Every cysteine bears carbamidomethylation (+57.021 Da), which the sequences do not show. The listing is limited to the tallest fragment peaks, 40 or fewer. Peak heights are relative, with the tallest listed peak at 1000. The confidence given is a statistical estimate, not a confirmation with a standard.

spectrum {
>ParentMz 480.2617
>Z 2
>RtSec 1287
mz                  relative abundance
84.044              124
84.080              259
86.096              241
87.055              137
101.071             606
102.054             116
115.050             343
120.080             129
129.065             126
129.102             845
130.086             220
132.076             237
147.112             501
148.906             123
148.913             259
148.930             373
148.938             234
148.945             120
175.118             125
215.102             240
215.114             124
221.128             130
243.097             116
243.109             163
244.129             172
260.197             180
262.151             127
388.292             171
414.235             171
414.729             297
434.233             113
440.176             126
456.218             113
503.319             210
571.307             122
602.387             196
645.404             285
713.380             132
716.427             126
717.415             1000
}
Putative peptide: GGQDVDKLK
Probability: 99%
Molecular formula: C40H70N12O15
Mass error: +0.5 ppm
Backbone bonds with an ion: 7 of 8
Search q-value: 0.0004
Observed mass: 958.509 Da
Residues the ladder does not order: none
Matched peaks: 717.415 y6, 129.102 y1-H2O, 101.071 immonium Q, 147.112 y1, 115.050 b2, 414.729 y7-NH3^2, 84.080 immonium K-NH3, 86.096 immonium L/I, 215.102 int DV, 130.086 y1-NH3, 503.319 y4, 602.387 y5, 260.197 y2, 244.129 int DK, 414.235 y7-H2O^2, 388.292 y3, 243.109 b3, 87.055 a2, 440.176 b5-NH3, 84.044 immonium Q-NH3, 215.114 a3

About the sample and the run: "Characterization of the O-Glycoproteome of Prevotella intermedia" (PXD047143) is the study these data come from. The origin of the sample is Prevotella intermedia ATCC 25611 = DSM 20706. Sample details: strain: ATCC 25611. The digest was prepared with trypsin. Which instrument? Orbitrap Fusion Lumos.